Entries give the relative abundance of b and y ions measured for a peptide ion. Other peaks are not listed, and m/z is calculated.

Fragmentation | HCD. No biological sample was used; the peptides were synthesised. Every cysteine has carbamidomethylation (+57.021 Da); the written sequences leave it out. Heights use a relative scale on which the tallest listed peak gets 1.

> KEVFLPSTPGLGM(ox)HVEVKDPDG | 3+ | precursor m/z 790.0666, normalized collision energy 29
191.066, 0.04 y2;
258.145, 0.19 b2;
288.119, 1.00 y3;
357.213, 0.38 b3;
403.146, 0.29 y4;
504.282, 0.20 b4;
531.241, 0.26 y5;
617.366, 0.67 b5;
630.309, 0.13 y6;
733.851, 0.30 y14++;
759.352, 0.16 y7;
784.375, 0.14 y15++;
805.424, 0.07 b15++;
827.891, 0.06 y16++;
858.420, 0.11 y8;
876.417, 0.63 y17++;
902.498, 0.10 b8;
995.479, 0.08 y9;
1041.040, 0.06 b19++

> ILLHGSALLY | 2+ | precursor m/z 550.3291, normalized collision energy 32
182.081, 0.61 y1;
227.175, 0.03 b2;
295.165, 0.19 y2;
340.259, 0.01 b3;
346.708, 0.01 b7++;
477.318, 0.09 b4;
534.340, 0.05 b5;
621.372, 0.08 b6;
692.409, 0.73 b7;
805.493, 1.00 b8;
918.577, 0.19 b9

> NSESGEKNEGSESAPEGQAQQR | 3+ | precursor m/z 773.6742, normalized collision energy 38
175.119, 0.09 y1;
202.082, 0.20 b2;
303.178, 0.05 y2;
331.125, 0.11 b3;
418.157, 0.02 b4;
431.236, 0.07 y3;
457.228, 0.34 y8++;
475.178, 0.01 b5;
488.204, 0.01 b9++;
492.746, 0.02 y9++;
502.273, 0.13 y4;
516.715, 0.01 b10++;
604.221, 0.03 b6;
624.752, 0.01 b12++;
630.332, 0.05 y5;
668.268, 0.01 b13++;
687.353, 0.48 y6;
732.316, 0.03 b7;
816.396, 0.23 y7;
846.359, 0.02 b8;
858.401, 0.01 y16++;
913.449, 1.00 y8;
975.401, 0.03 b9;
984.486, 0.07 y9;
1032.423, 0.02 b10;
1071.518, 0.07 y10;
1119.455, 0.02 b11;
1200.560, 0.01 y11;
1248.497, 0.01 b12;
1287.592, 0.01 y12;
1335.530, 0.01 b13;
1344.614, 0.01 y13;
1406.567, 0.01 b14;
1473.656, 0.01 y14;
1587.699, 0.01 y15

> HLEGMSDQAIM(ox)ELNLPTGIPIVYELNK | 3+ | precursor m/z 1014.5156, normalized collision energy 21
147.113, 0.01 y1;
251.150, 0.02 b2;
261.156, 0.02 y2;
374.240, 0.02 y3;
485.208, 0.01 b9++;
488.279, 0.05 y8++;
503.282, 0.03 y4;
541.750, 0.02 b10++;
615.268, 0.04 b11++;
666.346, 0.05 y5;
672.382, 0.34 y12++;
679.789, 0.14 b12++;
728.924, 0.06 y13++;
736.331, 0.08 b13++;
765.414, 0.03 y6;
785.946, 0.02 y14++;
793.353, 0.20 b14++;
842.488, 0.01 y15++;
849.895, 1.00 b15++;
898.372, 0.02 b8;
969.409, 0.06 b9;
975.551, 0.38 y8;
977.456, 0.05 b18++;
980.527, 0.03 y17++;
1033.998, 0.09 b19++;
1082.494, 0.12 b10;
1088.635, 0.03 y9;
1145.656, 0.04 y10;
1188.601, 0.02 b22++;
1229.529, 0.02 b11;
1270.132, 0.01 b23++;
1343.757, 0.63 y12;
1358.572, 0.02 b12;
1456.841, 0.04 y13;
1471.656, 0.04 b13;
1570.884, 0.04 y14;
1585.698, 0.04 b14;
1698.783, 0.15 b15

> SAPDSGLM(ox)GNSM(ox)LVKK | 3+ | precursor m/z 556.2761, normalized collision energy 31
147.113, 0.21 y1;
159.076, 0.39 b2;
275.208, 0.24 y2;
361.217, 0.04 y6++;
374.276, 0.09 y3;
418.239, 0.03 y7++;
446.750, 0.03 y8++;
487.360, 0.03 y4;
520.267, 0.04 y9++;
605.320, 0.14 y11++;
648.836, 0.56 y12++;
706.350, 0.68 y13++;
721.428, 0.16 y6;
754.876, 1.00 y14++;
835.471, 0.03 y7;
892.492, 0.18 y8

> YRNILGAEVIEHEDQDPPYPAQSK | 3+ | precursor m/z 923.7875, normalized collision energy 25
234.145, 0.03 y2;
362.203, 0.02 y3;
433.241, 0.01 y4;
444.235, 0.02 y8++;
508.780, 0.01 b9++;
530.293, 0.21 y5;
698.373, 0.05 b12++;
756.342, 0.05 y13++;
762.894, 0.09 b13++;
788.441, 0.01 b7;
790.409, 0.02 y7;
820.407, 0.11 b14++;
884.437, 0.08 b15++;
887.462, 0.61 y8;
917.484, 0.04 b8;
941.950, 1.00 b16++;
990.477, 0.05 b17++;
1002.489, 0.02 y9;
1016.552, 0.02 b9;
1120.535, 0.15 b19++;
1129.636, 0.03 b10;
1204.579, 0.03 b21++;
1245.575, 0.03 y11;
1258.679, 0.05 b11;
1268.609, 0.02 b22++;
1374.617, 0.03 y12